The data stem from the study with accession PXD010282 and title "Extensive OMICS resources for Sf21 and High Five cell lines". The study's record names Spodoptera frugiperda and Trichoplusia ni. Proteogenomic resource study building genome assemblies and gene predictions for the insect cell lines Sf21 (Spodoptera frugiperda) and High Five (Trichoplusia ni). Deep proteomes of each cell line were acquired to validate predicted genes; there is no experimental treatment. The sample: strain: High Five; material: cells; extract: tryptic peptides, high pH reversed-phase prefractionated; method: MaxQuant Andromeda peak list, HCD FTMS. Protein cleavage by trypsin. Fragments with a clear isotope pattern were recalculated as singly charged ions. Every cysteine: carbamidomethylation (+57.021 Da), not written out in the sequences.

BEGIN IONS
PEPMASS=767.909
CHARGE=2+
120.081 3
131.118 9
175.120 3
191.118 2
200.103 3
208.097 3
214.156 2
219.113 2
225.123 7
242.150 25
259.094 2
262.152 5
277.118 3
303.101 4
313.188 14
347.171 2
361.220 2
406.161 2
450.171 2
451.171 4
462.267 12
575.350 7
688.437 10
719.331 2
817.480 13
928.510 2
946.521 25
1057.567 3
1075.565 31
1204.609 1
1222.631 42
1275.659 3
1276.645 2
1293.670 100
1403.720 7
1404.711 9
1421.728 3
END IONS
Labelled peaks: 175.120 = y1 +R | 262.152 = y2 +S | 361.220 = y3 +V | 462.267 = y4 +T | 575.350 = y5 +I | 688.437 = y6 +L | 817.480 = y7 +E | 946.521 = y8 +E | 1075.565 = y9 +E | 1222.631 = y10 +F | 1293.670 = y11 +A | 1421.728 = y12 +Q | 242.150 = b2 +IQ | 313.188 = b3 +A | 928.510 = y8-H2O | 1275.659 = y11-H2O | 1276.645 = y11-NH3 | 1403.720 = y12-H2O | 1404.711 = y12-NH3 | 225.123 = b2-NH3 | 214.156 = a2 | 191.118 = int(AF-CO) | 200.103 = int(QA) | 219.113 = int(AF) | 259.094 = int(EE) | 277.118 = int(FE) | 347.171 = int(QAF) | 406.161 = int(FEE) | 120.081 = imm F
Candidate: IQAFEEELITVSR (99%)
Formula: C68H111N17O23; Monoisotopic mass: 1533.8039 Da; Intensity explained: 92%; Order not fixed by the main ion series: none